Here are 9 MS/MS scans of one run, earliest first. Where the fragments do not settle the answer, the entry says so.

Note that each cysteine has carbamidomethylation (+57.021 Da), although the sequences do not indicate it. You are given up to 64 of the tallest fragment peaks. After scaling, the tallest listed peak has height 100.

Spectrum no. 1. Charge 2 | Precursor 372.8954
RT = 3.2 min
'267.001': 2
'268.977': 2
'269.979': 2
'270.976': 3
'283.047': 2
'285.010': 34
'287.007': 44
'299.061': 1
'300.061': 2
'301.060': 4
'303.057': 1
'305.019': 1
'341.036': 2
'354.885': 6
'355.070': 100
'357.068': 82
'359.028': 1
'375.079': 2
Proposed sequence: no confident match
Precursor neutral mass: 743.776 Da

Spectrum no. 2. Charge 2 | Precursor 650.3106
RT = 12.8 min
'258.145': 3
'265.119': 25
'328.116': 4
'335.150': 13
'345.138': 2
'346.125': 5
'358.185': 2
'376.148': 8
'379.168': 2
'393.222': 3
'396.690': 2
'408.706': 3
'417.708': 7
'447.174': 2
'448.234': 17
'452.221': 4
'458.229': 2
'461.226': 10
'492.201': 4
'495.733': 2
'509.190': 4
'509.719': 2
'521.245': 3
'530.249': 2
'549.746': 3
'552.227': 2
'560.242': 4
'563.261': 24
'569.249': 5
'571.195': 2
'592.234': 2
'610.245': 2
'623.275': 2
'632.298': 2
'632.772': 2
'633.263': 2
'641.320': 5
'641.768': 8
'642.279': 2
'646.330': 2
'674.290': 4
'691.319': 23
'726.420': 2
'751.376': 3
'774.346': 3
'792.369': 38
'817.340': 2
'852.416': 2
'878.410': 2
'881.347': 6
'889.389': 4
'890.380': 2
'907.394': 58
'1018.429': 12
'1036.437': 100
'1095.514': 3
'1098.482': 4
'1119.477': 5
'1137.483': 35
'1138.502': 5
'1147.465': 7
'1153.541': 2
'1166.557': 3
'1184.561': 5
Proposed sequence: not identified
Precursor neutral mass: 1298.607 Da
Part of the spectrum fits: YTEDTQDLCR (2+, m/z 650.77): b2 265.119, y2 335.150, y3 448.234, b4 509.190, y4 563.261, y5 691.319, y6 792.369, y7 907.394, y8 1036.437, y9 1137.483

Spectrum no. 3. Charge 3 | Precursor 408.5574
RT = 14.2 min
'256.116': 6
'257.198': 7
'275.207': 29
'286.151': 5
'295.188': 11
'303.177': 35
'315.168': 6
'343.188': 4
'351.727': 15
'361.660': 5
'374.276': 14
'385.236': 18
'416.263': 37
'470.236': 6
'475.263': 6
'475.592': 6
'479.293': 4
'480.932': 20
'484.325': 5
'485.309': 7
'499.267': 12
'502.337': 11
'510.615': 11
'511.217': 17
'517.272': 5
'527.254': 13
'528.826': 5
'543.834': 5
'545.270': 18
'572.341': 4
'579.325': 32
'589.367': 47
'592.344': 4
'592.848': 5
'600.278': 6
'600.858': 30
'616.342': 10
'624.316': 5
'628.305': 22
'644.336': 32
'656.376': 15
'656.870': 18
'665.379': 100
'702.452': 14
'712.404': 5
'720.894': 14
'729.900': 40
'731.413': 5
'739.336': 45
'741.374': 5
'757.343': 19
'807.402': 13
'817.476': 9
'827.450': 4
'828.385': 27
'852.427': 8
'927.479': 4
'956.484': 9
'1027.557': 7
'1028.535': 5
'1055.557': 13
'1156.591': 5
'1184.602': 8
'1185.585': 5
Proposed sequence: not identified
Precursor neutral mass: 1222.650 Da
Part of the spectrum fits: ERATSVYLAGR (3+, m/z 408.22): b2 286.151, y3 303.177, y4 416.263, b5 545.270, y5 579.325, b6 644.336, b7 807.402

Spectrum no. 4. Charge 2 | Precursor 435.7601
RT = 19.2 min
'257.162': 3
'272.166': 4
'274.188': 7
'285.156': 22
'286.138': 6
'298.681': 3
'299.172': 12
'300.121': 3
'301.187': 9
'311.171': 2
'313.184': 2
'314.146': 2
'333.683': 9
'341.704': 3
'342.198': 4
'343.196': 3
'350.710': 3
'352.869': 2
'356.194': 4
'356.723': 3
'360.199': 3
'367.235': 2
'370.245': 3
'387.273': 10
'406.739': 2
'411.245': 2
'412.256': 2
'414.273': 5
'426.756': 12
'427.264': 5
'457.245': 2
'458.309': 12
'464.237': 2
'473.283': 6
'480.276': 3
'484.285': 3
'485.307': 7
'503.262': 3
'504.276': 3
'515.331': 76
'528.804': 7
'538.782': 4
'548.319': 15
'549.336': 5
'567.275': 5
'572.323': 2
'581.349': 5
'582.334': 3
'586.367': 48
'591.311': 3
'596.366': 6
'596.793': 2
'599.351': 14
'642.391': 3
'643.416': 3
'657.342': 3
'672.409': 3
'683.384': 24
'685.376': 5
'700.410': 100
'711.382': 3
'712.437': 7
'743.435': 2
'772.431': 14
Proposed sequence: GINAGALVR
Confidence in the match: good, 95%
Backbone bonds with an ion: 6 of 8; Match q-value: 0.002; Protein match: Alanine--tRNA ligase (alaS, Q1D084); Precursor neutral mass: 869.506 Da
Annotated peaks:
  274.188 y2
  387.273 y3
  458.309 y4
  515.331 y5
  586.367 y6
  700.410 y7
  350.710 y7^2
  285.156 b3
  356.194 b4
  370.245 y3-17
  683.384 y7-17
  342.198 y7-17^2
  257.162 a3
  426.756 precursor-18^2
  299.172 int INA
  314.146 int NAGA

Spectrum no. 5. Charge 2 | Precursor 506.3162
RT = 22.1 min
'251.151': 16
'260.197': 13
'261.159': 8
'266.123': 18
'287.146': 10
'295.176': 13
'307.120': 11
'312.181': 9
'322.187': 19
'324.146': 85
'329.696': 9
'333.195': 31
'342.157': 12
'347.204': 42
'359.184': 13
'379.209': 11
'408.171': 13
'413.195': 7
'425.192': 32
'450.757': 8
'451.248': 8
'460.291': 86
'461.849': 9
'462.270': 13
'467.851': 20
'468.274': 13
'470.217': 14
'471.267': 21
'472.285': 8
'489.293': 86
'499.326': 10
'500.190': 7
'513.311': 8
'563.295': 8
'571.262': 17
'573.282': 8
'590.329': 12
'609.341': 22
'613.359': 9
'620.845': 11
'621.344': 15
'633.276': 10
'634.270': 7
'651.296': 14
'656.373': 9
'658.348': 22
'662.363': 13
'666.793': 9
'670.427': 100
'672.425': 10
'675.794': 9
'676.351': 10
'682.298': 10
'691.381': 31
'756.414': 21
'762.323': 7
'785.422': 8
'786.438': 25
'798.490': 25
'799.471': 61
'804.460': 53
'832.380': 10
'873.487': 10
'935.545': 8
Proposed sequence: LVSVNPAALK
Confidence in the match: tentative, 45%
Precursor neutral mass: 1010.618 Da
Annotated peaks:
  260.197 y2
  499.326 y5
  613.359 y6
  799.471 y8
  513.311 b5
Apparently also in the isolation window: WHTPEETGFHQPILTAR (4+, m/z 505.76): b2 324.146, y3 347.204, b3 425.192, y4 460.291, b5 651.296, y6 670.427, y7 798.490, y8 935.545

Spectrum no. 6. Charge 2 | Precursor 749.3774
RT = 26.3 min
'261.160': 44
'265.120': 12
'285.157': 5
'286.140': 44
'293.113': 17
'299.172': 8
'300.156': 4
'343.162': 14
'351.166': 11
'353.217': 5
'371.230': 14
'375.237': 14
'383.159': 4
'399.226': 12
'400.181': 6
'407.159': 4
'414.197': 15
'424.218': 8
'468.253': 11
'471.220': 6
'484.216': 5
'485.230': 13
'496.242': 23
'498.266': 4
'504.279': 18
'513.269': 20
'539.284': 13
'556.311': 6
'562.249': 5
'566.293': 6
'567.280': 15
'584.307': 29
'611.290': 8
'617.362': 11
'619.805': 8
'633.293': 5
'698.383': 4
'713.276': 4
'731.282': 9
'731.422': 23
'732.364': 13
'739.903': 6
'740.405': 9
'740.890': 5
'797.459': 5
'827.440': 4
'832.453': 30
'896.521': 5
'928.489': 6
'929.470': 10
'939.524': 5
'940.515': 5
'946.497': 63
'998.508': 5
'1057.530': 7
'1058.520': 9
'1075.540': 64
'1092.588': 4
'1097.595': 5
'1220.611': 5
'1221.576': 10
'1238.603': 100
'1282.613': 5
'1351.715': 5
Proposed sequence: not identified
Precursor neutral mass: 1496.740 Da
Part of the spectrum fits: FLYENTNLESIR (2+, m/z 749.88): b2 261.160, y3 375.237, y4 504.279, y5 617.362, y7 832.453, y8 946.497, y9 1075.540, y10 1238.603

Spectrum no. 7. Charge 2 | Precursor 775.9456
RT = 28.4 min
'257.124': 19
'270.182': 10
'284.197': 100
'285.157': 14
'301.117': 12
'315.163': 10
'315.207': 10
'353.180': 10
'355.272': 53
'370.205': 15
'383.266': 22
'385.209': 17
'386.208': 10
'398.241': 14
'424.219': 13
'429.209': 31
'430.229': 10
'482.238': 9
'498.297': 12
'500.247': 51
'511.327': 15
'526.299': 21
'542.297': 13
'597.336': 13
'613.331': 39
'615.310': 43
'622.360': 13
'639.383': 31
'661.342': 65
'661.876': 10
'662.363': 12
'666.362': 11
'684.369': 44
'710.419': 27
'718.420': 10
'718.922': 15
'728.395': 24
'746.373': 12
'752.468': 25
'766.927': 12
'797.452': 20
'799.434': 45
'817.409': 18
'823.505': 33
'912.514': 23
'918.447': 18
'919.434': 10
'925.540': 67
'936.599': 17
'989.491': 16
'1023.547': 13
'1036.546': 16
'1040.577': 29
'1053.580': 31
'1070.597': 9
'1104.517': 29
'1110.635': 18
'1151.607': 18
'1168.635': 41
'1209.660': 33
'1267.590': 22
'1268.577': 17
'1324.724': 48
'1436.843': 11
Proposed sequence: no peptide assigned
Precursor neutral mass: 1549.877 Da
Part of the spectrum fits: GILYDATALEEAER (2+, m/z 775.89): b3 284.197, y6 746.373, y7 817.409, y8 918.447, y9 989.491, y10 1104.517

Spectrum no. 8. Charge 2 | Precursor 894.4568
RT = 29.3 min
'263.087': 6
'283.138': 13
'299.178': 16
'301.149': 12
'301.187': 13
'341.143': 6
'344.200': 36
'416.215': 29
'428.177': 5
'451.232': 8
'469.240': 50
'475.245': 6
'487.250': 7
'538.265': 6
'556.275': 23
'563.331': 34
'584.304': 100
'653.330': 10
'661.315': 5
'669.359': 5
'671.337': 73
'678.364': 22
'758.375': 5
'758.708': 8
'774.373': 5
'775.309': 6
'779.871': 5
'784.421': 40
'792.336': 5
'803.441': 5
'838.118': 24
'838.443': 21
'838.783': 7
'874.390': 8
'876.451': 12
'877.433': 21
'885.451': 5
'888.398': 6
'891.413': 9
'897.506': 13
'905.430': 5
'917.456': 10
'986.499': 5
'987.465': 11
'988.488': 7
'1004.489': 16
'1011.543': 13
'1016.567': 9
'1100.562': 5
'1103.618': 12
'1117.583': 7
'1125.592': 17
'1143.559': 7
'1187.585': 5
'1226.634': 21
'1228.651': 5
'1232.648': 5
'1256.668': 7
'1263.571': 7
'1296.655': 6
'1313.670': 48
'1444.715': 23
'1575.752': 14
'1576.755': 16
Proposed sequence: no reliable match
Precursor neutral mass: 1786.899 Da

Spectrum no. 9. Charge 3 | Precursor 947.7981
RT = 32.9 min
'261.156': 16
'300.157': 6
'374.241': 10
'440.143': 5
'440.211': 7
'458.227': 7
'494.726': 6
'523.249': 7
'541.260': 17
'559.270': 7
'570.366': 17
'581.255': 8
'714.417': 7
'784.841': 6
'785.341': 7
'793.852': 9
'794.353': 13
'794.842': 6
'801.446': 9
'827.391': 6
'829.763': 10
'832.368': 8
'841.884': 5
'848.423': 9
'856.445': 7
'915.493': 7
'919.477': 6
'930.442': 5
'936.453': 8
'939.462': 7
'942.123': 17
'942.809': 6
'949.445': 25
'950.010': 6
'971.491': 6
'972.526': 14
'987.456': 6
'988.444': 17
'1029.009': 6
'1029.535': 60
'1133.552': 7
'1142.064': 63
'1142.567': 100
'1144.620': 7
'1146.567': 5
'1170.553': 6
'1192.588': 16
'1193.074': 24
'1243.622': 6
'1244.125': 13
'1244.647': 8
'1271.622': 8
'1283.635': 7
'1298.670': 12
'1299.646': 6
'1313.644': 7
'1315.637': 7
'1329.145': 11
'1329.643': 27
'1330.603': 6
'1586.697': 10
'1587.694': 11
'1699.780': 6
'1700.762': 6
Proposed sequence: none found
Precursor neutral mass: 2840.372 Da

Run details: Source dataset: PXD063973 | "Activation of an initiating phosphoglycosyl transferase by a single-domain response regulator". Sample source (organism): Myxococcus xanthus DK 1622. Experimental condition: strain: DK1622 background; material: cells. Proteins were digested with trypsin. MS/MS on Orbitrap Exploris 480, fragmentation by HCD.